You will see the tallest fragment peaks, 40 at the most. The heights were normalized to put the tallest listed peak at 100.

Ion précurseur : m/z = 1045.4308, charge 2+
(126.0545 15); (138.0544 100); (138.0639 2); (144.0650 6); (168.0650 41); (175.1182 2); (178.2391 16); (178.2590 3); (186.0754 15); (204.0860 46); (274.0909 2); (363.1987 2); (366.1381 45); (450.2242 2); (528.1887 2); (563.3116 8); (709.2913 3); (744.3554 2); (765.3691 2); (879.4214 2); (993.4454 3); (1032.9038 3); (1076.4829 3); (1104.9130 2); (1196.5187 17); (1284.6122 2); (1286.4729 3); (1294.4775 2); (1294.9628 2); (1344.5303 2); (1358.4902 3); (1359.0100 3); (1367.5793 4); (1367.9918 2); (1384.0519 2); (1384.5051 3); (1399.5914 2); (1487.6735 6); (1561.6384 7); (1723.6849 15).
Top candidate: N[Glycan:HexNAc3Hex3]NSDISSTR isolated at M+1 (prob. 90%)
Modified residues: an N-glycan of composition HexNAc3Hex3 on N1 | Elemental formula: C79H133N17O48 | Calculated monoisotopic mass: 2087.8489 Da | Organism: Homo sapiens | Measured neutral mass: 2088.847 Da (M+1 peak)
Annotated peaks: 138.05 ox HexNAc fragment, 144.07 ox HexNAc fragment, 168.07 ox HexNAc-2H2O, 175.12 y1, 186.08 ox HexNAc-H2O, 204.09 ox HexNAc, 363.20 y3, 366.14 ox HexHexNAc, 450.22 y4, 528.19 ox Hex2HexNAc, 563.31 y5, 765.37 y7, 879.42 y8, 993.45 Y0, 1196.52 Y1, 1399.59 Y2

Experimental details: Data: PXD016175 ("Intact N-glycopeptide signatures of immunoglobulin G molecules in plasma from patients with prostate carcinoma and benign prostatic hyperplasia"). Origin (species): Homo sapiens. Experimental condition: material: blood plasma, purified IgG; clinical group: prostate carcinoma; extract: HILIC N-glycopeptide enrichment. Digest: trypsin. Recorded with HCD fragmentation (instrument: Orbitrap Fusion Lumos).